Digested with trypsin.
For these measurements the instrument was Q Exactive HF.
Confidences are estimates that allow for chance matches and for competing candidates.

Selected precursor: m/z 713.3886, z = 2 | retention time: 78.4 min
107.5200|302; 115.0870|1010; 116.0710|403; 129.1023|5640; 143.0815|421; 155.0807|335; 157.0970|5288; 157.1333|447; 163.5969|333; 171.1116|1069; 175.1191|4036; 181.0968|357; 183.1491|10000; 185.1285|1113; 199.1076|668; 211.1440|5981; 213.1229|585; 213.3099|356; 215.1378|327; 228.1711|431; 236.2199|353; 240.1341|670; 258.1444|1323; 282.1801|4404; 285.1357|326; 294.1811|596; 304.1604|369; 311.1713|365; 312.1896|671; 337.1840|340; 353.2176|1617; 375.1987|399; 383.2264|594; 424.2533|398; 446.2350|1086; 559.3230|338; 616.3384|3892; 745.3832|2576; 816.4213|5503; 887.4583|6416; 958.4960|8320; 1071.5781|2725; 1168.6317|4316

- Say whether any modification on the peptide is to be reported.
  No modification to report.

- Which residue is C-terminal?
  Arginine (R)

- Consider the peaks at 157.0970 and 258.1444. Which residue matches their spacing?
  Here the gap is 101.0474, a match for threonine (T) with its residue mass of 101.0477.

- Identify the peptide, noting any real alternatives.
  GVTPLAAAEGLAAER
ID confidence: almost certain
Alternative assignments: none found

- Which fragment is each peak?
  115.0870 -> AA-CO internal; 129.1023 -> a_2; 143.0815 -> AA internal; 157.0970 -> b_2; 157.1333 -> LA-CO internal; 171.1116 -> GL internal; 175.1191 -> y_1; 181.0968 -> TP-H2O internal; 183.1491 -> PL-CO internal; 185.1285 -> LA internal; 199.1076 -> TP internal; 211.1440 -> PL internal; 240.1341 -> b_3-H2O; 258.1444 -> b_3; 282.1801 -> PLA internal; 294.1811 -> TPL-H2O internal; 304.1604 -> y_2; 312.1896 -> TPL internal; 337.1840 -> b_4-H2O; 353.2176 -> PLAA internal; 375.1987 -> y_3; 383.2264 -> TPLA internal; 424.2533 -> PLAAA internal; 446.2350 -> y_4; 559.3230 -> y_5; 616.3384 -> y_6; 745.3832 -> y_7; 816.4213 -> y_8; 887.4583 -> y_9; 958.4960 -> y_10; 1071.5781 -> y_11; 1168.6317 -> y_12